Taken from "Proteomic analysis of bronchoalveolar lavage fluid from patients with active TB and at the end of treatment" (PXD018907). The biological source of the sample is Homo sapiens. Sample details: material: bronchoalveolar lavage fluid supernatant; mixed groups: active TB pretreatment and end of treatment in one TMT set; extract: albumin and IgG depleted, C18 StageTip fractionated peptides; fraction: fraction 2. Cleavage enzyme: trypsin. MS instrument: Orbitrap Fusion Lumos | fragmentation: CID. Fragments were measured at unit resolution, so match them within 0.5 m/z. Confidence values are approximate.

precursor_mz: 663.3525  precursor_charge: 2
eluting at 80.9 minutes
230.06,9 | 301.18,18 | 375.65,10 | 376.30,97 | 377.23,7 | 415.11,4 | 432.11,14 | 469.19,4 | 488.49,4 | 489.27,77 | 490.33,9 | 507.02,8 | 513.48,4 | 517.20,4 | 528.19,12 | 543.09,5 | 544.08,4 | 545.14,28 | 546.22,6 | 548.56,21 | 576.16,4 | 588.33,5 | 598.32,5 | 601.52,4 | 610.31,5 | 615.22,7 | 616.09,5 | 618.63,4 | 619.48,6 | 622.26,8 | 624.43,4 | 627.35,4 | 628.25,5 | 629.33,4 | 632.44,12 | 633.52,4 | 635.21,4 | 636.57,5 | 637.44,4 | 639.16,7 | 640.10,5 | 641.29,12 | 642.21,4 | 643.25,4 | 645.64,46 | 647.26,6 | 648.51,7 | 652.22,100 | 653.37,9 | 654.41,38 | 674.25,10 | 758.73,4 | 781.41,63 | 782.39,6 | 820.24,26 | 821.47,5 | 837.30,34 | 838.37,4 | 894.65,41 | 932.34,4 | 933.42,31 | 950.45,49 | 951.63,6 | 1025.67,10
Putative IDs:
#1 DNAMLEYLK(+229.16): near certain, 99%
Molecular formula: C56[13C]4H97N12[15N]O18S; Precursor mass error: +0.4 ppm; Backbone bonds with an ion: 7 of 8; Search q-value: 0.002; Protein: Ezrin (EZR, P15311); Measured neutral mass: 1324.690 Da
Marked peaks:
- y1, 376.30
- y2, 489.27
- y3, 652.22
- y4, 781.41
- y5, 894.65
- y6, 1025.67
- b2, 230.06
- b3, 301.18
- b4, 432.11
- b5, 545.14
- b6, 674.25
- b7, 837.30
- b8, 950.45
- b4-NH3, 415.11
- b5-NH3, 528.19
- b7-NH3, 820.24
- b8-H2O, 932.34
- prec-H2O^2+, 654.41
- y1 M+1, 377.23
- y2 M+1, 490.33
- b5 M+1, 546.22
- y3 M+1, 653.37
- y4 M+1, 782.39
- b7 M+1, 838.37
- b8 M+1, 951.63